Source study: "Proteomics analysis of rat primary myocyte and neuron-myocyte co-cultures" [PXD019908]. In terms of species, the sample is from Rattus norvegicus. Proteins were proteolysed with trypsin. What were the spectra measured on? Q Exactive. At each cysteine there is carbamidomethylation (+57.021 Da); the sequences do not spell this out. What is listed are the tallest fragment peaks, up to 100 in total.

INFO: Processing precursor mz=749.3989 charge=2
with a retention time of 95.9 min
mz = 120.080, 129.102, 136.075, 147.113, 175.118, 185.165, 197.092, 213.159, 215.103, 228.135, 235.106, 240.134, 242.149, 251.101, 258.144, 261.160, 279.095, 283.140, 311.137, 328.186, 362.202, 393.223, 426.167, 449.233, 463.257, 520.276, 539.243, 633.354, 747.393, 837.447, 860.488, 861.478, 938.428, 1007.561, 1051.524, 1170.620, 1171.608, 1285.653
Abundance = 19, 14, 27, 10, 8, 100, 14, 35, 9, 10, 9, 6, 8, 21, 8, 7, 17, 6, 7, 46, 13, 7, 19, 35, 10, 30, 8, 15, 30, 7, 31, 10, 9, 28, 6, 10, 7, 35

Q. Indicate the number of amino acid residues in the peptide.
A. Residues: 13.

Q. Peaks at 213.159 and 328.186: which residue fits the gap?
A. They sit 115.027 apart, and that matches aspartate (D) (residue mass 115.027).

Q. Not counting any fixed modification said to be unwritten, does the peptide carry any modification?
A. No, none to report.

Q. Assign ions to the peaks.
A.
  120.080 immonium F
  129.102 y1-H2O+
  136.075 immonium Y
  147.113 y1+
  185.165 a2+
  213.159 b2+
  215.103 internal VD
  228.135 internal LN
  251.101 internal DY-CO
  258.144 y2-NH3+
  261.160 internal FL
  279.095 internal DY
  311.137 internal YF
  328.186 b3+
  362.202 y3+
  426.167 internal DYF
  449.233 y4+
  520.276 y5+
  633.354 y6+
  747.393 y7+
  860.488 y8+
  1007.561 y9+
  1170.620 y10+
  1285.653 y11+

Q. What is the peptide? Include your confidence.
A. LVDYFLNLASSQK 0.99

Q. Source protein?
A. Alpha-mannosidase (Man2b1, F7FG85), residues 303 to 315.